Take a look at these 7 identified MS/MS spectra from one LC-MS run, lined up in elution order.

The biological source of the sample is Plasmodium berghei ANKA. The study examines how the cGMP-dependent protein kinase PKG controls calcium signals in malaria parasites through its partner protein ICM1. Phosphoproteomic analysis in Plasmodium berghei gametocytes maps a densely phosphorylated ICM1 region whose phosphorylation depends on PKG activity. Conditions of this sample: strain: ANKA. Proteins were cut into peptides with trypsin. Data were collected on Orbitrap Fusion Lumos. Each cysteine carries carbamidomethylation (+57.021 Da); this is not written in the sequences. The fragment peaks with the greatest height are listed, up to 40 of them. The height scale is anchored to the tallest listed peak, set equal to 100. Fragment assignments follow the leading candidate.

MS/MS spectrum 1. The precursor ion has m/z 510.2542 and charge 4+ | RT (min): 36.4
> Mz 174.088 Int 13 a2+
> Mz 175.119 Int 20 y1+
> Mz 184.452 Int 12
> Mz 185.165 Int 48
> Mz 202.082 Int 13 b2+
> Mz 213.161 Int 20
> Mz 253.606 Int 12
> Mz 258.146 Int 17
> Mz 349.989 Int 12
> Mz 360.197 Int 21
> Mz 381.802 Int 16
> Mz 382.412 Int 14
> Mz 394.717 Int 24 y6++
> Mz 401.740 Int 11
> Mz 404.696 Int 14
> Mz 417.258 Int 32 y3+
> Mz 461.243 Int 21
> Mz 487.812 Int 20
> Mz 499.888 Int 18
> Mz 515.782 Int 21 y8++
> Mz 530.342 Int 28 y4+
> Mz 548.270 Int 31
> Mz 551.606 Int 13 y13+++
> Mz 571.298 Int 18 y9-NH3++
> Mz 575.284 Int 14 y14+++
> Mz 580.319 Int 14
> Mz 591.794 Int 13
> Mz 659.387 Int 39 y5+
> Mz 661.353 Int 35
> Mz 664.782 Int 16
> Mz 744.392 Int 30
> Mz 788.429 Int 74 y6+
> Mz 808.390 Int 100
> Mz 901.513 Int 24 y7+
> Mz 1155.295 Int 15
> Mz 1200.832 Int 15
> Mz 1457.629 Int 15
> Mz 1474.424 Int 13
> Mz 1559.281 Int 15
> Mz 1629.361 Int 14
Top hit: NSLAHNNEQEIEELNKR [99%]
Modified residues: none
Species: Plasmodium berghei

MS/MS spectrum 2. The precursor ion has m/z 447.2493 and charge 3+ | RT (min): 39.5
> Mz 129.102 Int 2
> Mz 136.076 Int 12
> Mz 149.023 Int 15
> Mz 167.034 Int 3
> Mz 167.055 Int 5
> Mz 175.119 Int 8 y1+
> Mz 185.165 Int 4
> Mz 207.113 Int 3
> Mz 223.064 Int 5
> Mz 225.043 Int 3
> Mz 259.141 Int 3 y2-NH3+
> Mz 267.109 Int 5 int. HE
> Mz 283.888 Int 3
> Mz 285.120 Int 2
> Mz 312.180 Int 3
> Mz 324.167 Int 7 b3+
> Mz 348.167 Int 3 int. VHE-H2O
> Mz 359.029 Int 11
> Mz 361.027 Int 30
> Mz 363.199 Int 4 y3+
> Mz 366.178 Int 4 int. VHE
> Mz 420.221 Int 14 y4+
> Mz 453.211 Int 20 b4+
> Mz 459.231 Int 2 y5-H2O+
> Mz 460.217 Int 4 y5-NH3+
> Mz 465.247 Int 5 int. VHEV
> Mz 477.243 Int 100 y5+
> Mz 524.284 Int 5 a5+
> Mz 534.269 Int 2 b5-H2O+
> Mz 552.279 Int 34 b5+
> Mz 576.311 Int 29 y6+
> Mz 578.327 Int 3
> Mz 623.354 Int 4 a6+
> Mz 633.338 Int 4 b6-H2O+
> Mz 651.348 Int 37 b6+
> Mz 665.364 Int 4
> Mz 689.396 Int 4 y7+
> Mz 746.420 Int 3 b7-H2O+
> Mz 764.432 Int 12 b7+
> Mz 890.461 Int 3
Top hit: SVHEVVLVGGSTR [99%]
Modified residues: none
Species: Plasmodium berghei

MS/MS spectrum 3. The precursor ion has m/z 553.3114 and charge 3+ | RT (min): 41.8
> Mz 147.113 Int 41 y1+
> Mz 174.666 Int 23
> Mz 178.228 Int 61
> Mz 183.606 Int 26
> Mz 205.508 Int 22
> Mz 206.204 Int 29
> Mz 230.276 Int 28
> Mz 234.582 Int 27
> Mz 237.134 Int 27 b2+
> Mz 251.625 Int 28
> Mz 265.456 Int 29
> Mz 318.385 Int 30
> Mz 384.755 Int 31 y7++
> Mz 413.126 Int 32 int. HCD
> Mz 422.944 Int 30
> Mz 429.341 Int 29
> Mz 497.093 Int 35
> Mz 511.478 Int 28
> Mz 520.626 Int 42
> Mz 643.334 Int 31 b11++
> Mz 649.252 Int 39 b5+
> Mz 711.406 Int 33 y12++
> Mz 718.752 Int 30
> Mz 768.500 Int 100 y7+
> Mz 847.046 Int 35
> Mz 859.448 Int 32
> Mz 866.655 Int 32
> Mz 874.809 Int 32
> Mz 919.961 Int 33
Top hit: VHHCDLKPANLLIK [90%]
Modified residues: only the fixed ones
Species: Plasmodium berghei

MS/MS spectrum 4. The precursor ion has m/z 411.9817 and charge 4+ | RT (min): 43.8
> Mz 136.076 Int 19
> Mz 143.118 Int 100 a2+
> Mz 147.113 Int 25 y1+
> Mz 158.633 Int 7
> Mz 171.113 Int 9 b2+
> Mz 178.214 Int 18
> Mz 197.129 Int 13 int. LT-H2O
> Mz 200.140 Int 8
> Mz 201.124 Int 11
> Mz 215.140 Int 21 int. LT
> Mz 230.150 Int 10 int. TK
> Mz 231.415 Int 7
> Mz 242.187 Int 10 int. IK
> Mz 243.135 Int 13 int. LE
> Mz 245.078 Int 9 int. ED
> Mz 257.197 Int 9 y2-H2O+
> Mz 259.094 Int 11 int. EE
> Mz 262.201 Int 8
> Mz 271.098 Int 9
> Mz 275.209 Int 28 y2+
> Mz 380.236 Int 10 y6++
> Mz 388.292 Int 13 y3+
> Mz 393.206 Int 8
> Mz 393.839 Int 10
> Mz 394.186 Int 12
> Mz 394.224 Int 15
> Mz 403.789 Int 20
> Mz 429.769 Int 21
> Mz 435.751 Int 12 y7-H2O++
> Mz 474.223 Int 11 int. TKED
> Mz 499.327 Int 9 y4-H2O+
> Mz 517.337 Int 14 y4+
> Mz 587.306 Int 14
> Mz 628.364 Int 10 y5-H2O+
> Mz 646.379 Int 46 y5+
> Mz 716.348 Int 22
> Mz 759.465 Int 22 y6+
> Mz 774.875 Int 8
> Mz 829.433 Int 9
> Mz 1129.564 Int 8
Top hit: GLTKEDLEIEEIKK [99%]
Modified residues: none
Species: Plasmodium berghei

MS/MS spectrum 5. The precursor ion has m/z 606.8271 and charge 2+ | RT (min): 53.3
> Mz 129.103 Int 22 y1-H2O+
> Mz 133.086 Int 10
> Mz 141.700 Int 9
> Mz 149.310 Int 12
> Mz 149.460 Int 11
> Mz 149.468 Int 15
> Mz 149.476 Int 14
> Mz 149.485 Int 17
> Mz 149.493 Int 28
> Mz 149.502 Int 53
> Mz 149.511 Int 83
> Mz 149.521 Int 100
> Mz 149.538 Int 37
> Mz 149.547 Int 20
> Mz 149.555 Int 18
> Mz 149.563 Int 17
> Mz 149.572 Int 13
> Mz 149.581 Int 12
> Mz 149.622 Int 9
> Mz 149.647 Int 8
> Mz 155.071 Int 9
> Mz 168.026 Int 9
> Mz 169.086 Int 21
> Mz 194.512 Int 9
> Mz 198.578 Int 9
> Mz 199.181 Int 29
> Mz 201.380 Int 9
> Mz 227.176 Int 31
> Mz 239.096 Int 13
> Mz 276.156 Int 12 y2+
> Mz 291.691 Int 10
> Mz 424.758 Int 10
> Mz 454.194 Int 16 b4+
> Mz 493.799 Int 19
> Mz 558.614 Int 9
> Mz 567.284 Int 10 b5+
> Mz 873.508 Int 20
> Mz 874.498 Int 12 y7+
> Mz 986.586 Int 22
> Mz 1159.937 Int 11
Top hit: (pyro)-QINDLIEKEK [90%]
Modified residues: cyclisation to pyroglutamate on the N-terminus
Species: Plasmodium berghei

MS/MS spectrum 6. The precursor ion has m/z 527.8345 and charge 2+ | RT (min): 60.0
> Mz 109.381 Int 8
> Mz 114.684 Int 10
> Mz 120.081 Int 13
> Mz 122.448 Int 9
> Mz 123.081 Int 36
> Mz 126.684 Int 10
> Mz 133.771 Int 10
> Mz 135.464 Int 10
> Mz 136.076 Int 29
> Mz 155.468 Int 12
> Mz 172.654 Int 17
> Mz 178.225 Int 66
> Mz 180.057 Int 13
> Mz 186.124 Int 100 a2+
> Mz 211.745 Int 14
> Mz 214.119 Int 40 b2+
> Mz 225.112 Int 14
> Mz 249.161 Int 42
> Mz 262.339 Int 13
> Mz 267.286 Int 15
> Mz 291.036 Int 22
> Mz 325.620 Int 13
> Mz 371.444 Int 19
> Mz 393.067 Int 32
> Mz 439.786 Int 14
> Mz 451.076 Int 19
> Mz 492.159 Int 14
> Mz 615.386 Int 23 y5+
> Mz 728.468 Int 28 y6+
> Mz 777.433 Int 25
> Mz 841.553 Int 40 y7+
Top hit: NVLLLNQLK [90%]
Modified residues: none
Species: Plasmodium berghei

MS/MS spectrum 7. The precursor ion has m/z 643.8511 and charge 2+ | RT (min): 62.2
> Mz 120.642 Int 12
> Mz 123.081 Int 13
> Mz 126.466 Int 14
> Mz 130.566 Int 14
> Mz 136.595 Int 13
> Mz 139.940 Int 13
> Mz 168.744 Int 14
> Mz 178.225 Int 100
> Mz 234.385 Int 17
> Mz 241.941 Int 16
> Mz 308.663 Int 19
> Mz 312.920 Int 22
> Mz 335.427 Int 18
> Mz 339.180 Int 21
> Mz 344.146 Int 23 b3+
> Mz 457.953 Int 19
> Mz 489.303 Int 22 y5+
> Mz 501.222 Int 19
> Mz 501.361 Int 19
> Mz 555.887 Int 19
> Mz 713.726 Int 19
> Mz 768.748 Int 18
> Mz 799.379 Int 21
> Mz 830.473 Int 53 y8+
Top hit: DDLINNLGTIAK [90%]
Modified residues: none
Species: Plasmodium berghei